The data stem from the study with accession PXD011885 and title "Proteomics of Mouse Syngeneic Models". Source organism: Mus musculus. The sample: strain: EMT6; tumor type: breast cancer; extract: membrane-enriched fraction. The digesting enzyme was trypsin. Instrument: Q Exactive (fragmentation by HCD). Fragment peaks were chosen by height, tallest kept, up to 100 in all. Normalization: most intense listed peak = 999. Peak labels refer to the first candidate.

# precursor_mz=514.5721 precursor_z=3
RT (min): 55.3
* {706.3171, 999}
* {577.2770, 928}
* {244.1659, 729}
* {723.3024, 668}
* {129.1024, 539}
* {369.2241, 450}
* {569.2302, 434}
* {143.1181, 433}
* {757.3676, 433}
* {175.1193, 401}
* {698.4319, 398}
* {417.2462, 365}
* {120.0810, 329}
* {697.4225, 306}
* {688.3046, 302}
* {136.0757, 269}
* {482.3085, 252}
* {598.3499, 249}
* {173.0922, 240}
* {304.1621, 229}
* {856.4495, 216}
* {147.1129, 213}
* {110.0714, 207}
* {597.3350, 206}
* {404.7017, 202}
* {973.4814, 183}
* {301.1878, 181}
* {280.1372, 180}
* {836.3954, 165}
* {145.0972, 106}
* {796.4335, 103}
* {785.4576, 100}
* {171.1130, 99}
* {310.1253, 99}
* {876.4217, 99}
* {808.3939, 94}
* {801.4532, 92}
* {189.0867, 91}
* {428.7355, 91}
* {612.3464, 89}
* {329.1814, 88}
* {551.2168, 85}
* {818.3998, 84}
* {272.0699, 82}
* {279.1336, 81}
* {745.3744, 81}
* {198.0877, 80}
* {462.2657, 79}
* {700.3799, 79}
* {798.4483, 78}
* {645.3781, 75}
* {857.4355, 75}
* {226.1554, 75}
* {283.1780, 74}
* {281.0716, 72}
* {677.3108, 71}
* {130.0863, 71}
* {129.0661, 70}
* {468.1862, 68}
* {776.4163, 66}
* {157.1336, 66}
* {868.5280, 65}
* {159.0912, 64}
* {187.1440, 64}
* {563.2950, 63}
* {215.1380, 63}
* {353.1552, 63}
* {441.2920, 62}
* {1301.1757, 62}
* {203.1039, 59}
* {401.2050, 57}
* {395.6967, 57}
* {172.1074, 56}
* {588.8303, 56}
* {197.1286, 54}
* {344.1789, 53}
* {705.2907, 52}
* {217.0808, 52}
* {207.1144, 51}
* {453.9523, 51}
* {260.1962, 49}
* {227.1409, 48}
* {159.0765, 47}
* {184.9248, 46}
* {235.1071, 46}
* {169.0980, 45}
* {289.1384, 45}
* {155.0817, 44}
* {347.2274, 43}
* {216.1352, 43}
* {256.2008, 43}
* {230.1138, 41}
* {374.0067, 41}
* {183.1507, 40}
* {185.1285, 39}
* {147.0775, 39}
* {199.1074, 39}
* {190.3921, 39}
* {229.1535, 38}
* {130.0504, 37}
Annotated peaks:
m/z 110.0714: H immonium
m/z 175.1193: y(1)
m/z 189.0867: a(2)
m/z 217.0808: b(2)
m/z 280.1372: y(4)-18^2
m/z 289.1384: y(4)^2
m/z 304.1621: y(2)
m/z 353.1552: b(7)-18^2
m/z 401.2050: y(6)-18^2
m/z 417.2462: y(3)
m/z 468.1862: b(4)
m/z 551.2168: b(5)-18
m/z 569.2302: b(5)
m/z 577.2770: y(4)
m/z 688.3046: y(5)-18
m/z 705.2907: b(7)-18
m/z 706.3171: y(5)
m/z 723.3024: b(7)
m/z 808.3939: a(8)
m/z 836.3954: b(8)
m/z 876.4217: y(7)
m/z 973.4814: y(8)
Interpretation: SENHTPGIEC(cam)LER (0.99)
Elemental formula: C62H100N20O24S | Monoisotopic mass: 1540.6940 Da | Mass error: +0.3 ppm | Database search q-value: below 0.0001 | Source protein: Remodeling and spacing factor 1 (Rsf1, E9PWW9) | Species: Mus musculus | Precursor neutral mass: 1540.694 Da